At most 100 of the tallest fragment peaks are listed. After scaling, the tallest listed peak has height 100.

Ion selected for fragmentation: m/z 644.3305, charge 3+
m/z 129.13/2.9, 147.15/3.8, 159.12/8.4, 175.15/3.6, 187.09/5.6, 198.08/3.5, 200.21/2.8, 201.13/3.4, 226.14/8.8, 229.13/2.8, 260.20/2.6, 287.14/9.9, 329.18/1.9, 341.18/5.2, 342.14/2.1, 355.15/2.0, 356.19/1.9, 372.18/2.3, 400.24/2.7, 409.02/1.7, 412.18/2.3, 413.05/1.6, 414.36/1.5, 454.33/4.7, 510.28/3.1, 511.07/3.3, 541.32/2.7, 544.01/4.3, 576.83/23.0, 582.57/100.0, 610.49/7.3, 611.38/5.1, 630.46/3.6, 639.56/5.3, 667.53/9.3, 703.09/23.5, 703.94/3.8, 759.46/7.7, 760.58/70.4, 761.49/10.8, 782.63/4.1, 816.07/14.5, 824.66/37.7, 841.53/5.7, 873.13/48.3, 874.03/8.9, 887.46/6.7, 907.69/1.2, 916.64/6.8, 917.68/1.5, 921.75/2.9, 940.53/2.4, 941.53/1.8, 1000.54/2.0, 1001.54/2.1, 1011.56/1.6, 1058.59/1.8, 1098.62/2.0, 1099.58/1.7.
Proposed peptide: VSPQDANSLMANGTLTRR
Confidence in the match: 99%
Could also be: none
PTMs: none
Calculated mass: 1929.9691 Da
Intensity explained: 62%
Backbone bonds with an ion: 8 of 17
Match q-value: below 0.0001
Observed mass: 1929.970 Da
Residues whose order the peaks leave open: S8-R17
Peak annotations: y1+ 175.15, y11++ 610.49, y12++ 667.53, y13++ 703.09, y14++ 760.58, y15++ 824.66, y16++ 873.13, y16+++ 582.57, y17++ 916.64, b2+ 187.09, b4+ 412.18, y9-H2O+ 1001.54, a2+ 159.12

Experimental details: The biological source of the sample is Mus musculus. Conditions of this sample: strain: TX1072 female embryonic stem cell line or derived clone; material: embryonic stem cell nuclear extract; extract: anti-FLAG immunoprecipitation, on-bead digest. The digesting enzyme was trypsin. The peptide ions were fragmented by HCD; the mass spectrometer was Orbitrap Fusion. Fragment m/z values are accurate only to about 0.5.